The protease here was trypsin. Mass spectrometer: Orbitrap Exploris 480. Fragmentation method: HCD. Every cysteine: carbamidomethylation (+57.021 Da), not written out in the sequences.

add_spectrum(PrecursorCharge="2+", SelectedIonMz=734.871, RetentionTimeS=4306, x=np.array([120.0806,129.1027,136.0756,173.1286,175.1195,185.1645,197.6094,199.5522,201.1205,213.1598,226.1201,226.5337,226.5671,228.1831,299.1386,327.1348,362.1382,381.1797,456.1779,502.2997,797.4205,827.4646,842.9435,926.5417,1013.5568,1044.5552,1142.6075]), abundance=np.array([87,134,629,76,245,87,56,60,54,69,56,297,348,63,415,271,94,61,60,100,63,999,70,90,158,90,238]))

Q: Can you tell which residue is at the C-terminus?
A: R (arginine).

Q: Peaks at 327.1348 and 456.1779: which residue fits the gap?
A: The two peaks differ by 129.0431; this matches glutamate (E), residue mass 129.0426.

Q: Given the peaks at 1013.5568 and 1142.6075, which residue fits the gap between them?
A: The distance between the peaks is 129.0507, which fits the residue mass of glutamate (E), 129.0426.

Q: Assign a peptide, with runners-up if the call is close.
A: YYESVPLDLVDR - 99%

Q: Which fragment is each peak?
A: 175.1195 = y1+, 502.2997 = y4+, 827.4646 = y7+, 926.5417 = y8+, 1013.5568 = y9+, 1142.6075 = y10+, 327.1348 = b2+, 456.1779 = b3+, 299.1386 = a2+, 185.1645 = internal LV-CO, 213.1598 = internal LV, 136.0756 = Imm-Y

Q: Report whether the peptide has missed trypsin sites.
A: No site was missed.

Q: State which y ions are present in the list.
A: y1, y4, y7, y8, y9 and y10.

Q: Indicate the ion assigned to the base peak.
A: Ion y7+ is the peak at m/z 827.4646: the last 7 residues (PLDLVDR), charge 1+.